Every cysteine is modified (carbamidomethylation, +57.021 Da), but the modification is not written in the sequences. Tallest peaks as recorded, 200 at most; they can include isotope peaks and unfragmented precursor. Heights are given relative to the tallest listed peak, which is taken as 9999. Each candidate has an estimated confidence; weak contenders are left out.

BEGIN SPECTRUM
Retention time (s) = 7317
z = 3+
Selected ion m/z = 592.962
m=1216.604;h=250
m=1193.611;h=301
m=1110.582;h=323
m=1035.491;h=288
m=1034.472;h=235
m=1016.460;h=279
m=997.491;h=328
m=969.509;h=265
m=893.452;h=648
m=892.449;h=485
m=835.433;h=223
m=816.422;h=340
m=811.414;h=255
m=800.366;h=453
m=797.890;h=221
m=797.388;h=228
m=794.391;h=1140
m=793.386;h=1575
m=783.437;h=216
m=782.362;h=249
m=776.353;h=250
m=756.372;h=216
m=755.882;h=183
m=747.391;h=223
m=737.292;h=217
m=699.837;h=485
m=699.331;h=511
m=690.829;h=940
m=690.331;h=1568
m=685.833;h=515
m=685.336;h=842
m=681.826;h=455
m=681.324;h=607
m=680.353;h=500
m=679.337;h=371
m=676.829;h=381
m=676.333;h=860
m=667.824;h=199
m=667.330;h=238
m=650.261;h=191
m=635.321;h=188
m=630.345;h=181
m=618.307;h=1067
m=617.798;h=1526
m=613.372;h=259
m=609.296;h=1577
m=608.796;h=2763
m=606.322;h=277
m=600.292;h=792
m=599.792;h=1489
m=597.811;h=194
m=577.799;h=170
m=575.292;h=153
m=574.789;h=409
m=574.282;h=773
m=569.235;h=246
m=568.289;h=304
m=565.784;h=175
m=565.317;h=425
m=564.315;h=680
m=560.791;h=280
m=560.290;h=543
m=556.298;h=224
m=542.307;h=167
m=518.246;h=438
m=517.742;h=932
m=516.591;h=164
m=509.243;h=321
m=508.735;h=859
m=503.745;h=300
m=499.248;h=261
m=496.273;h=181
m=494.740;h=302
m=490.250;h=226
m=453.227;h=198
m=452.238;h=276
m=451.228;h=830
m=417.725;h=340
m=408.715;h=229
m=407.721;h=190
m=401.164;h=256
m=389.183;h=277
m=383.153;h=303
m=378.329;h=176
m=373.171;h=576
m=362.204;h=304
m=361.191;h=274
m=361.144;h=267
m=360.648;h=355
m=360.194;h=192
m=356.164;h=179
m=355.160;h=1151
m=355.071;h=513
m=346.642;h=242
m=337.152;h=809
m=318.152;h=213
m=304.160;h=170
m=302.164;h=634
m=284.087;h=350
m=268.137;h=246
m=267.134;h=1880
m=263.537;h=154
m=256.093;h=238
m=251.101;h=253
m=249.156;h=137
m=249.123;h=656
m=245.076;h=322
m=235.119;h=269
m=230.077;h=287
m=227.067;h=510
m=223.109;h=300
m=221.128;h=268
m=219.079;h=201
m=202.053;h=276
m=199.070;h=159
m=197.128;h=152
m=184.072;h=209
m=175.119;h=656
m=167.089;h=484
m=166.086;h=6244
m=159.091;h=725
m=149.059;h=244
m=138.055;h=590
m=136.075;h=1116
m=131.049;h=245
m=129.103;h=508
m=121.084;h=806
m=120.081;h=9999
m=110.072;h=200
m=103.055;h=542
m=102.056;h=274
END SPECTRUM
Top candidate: EDGVWGRPHLSYLTF 0.99
Modifications: none; Share of listed intensity explained: 54%; Bond coverage: 9 of 14; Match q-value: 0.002; Protein match: Band 3 anion transport protein (Slc4a1, P04919); Protein positions: 104-118; Precursor neutral mass: 1775.864 Da; Cleavage: one end was not made by the enzyme
Ion assignments: 166.086 -> y1 | 267.134 -> y2 | 245.076 -> b2 | 401.164 -> b4 | 800.366 -> b7 | 1034.472 -> b9 | 517.742 -> b9^2 | 574.282 -> b10^2 | 617.798 -> b11^2 | 699.331 -> b12^2 | 755.882 -> b13^2 | 249.123 -> y2-18 | 362.204 -> y3-18 | 680.353 -> y11-17^2 | 227.067 -> b2-18 | 284.087 -> b3-18 | 383.153 -> b4-18 | 569.235 -> b5-18 | 782.362 -> b7-18 | 1016.460 -> b9-18 | 508.735 -> b9-18^2 | 608.796 -> b11-18^2 | 690.331 -> b12-18^2 | 797.388 -> b14-18^2 | 102.056 -> a1 | 373.171 -> a4 | 223.109 -> SY-28 internal | 235.119 -> PH internal | 251.101 -> SY internal | 110.072 -> imm(H) | 120.081 -> imm(F) | 136.075 -> imm(Y) | 159.091 -> imm(W) | 121.084 -> imm(F) isotope | 167.089 -> y1 isotope | 268.137 -> y2 isotope | 518.246 -> b9^2 isotope | 609.296 -> b11-18^2 isotope | 690.829 -> b12-18^2 isotope | 699.837 -> b12^2 isotope | 797.890 -> b14-18^2 isotope

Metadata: This sample is of Mus musculus origin. The sample: genotype: wild type; material: spleen; extract: integral membrane fraction (carbonate-extracted); time: adult. enzyme=trypsin.